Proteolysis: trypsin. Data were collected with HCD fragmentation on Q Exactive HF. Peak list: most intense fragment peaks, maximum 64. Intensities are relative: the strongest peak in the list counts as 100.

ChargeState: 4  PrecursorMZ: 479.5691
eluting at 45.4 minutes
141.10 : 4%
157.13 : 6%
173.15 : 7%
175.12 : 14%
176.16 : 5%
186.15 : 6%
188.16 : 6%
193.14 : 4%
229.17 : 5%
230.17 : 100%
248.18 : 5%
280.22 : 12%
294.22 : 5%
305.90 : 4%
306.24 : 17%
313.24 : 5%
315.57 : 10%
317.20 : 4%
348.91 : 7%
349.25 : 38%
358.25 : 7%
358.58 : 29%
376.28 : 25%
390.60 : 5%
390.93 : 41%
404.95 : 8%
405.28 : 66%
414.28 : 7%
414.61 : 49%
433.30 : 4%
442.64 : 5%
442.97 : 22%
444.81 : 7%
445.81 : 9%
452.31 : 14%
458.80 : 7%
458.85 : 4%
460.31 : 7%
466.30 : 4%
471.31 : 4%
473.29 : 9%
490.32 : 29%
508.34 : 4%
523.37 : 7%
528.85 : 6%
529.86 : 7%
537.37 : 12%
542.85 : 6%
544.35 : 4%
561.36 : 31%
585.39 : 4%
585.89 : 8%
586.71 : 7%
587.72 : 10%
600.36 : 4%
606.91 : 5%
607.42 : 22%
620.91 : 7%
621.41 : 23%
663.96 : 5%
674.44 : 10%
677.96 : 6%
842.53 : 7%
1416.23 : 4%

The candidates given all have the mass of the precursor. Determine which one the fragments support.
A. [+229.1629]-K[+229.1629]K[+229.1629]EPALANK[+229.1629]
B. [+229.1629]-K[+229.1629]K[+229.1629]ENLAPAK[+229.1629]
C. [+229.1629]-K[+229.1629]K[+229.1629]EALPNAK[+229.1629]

Option A. Matches among the b and y ions: 15 for A, 7 for B and 10 for C.

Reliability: 99%
Ion assignments:
* 230.17 = tag ion
* 414.61 = b5^3
* 390.93 = b4^3
* 561.36 = y3
* 358.58 = b3^3
* 490.32 = y2
* 376.28 = y1
* 621.41 = b5^2
* 452.31 = b6^3
* 537.37 = b3^2
* 674.44 = y4
* 315.57 = b2^3
* 473.29 = y2-NH3
* 585.89 = b4^2
* 842.53 = y6
* 528.85 = b3-NH3^2
* 677.96 = b6^2
* 294.22 = b1^2